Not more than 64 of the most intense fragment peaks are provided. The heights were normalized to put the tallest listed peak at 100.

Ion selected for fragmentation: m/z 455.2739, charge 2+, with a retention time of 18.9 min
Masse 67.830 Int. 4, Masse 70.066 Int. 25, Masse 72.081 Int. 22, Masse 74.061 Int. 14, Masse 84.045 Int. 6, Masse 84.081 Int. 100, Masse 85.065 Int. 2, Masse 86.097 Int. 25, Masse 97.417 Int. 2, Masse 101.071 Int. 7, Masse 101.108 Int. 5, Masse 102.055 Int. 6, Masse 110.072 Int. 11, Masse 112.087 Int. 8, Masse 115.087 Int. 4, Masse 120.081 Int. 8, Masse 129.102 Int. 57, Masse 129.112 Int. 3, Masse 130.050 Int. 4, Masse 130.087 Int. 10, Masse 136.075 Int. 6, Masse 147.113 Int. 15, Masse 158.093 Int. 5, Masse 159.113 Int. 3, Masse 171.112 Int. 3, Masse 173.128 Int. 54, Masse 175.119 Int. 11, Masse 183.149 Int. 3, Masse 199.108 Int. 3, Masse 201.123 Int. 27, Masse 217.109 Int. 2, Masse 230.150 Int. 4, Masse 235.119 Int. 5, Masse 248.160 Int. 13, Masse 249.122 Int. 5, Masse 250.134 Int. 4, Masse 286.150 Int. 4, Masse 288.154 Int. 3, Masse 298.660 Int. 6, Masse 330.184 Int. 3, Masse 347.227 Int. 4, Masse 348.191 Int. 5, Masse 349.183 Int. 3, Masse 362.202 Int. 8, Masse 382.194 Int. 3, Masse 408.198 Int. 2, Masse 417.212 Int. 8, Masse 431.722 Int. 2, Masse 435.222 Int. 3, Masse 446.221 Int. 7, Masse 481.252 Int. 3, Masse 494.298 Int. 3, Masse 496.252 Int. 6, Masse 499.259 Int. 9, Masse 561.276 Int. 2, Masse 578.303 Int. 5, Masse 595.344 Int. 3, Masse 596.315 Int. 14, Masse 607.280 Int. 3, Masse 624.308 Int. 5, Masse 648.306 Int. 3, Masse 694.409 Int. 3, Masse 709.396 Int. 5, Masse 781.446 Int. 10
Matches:
- KSVTFVTK (prob. 0.99)
Bond coverage: 7 of 7
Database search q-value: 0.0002
Residues whose order the peaks leave open: none
What each peak is: 72.081 [imm(V)], 74.061 [imm(T)], 84.081 [imm(K-17)], 101.108 [a1], 120.081 [imm(F)], 129.102 [y1-18], 130.087 [y1-17], 147.113 [y1], 199.108 [b2-17], 230.150 [y2-18], 248.160 [y2], 347.227 [y3], 494.298 [y4], 595.344 [y5], 694.409 [y6], 781.446 [y7]

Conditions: The protease used was trypsin. Fragment spectra were generated by HCD and measured on Q Exactive.